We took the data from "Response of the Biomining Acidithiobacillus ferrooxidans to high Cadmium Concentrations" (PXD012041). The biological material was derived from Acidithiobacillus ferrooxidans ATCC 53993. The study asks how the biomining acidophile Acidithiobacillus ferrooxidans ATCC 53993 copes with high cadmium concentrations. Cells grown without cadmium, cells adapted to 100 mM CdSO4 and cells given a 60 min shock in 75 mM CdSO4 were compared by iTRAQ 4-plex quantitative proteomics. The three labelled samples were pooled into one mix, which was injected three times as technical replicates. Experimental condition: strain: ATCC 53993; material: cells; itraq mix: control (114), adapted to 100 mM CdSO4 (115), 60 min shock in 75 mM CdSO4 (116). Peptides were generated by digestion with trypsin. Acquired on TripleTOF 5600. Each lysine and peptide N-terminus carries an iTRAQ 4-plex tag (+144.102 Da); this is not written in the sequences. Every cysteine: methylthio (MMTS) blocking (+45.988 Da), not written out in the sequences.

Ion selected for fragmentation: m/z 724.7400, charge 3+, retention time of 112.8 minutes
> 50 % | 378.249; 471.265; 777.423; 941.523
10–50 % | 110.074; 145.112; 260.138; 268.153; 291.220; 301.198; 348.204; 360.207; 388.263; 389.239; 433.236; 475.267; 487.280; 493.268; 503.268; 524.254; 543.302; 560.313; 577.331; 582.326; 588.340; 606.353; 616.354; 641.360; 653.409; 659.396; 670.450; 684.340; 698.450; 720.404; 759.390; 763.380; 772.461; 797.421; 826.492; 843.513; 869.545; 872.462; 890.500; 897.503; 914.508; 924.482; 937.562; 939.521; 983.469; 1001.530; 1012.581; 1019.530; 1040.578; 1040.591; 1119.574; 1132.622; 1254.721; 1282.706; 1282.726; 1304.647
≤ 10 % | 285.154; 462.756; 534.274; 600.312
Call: IRQGVQDVLELGNLDSK
Reliability: very strong, 99%
Molecular formula: C88[13C]6H162N26[15N]2O30
Monoisotopic mass: 2171.2154 Da
Bonds covered: 12 of 16
Order not fixed by the main ion series: I1-V5
Peak annotations:
m/z 285.15: internal QGV
m/z 291.22: y1
m/z 378.25: y2
m/z 462.76: b7-17^2+
m/z 471.27: b7^2+
m/z 475.27: y3-18
m/z 493.27: y3
m/z 577.33: b9^2+
m/z 588.34: y4-18
m/z 606.35: y4
m/z 616.35: y10^2+
m/z 698.45: b5
m/z 720.40: y5
m/z 777.42: y6
m/z 826.49: b6
m/z 890.50: y7
m/z 924.48: b7-17
m/z 941.52: b7
m/z 1001.53: y8-18
m/z 1019.53: y8
m/z 1040.59: b8
m/z 1132.62: y9
m/z 1254.72: a10
m/z 1282.73: b10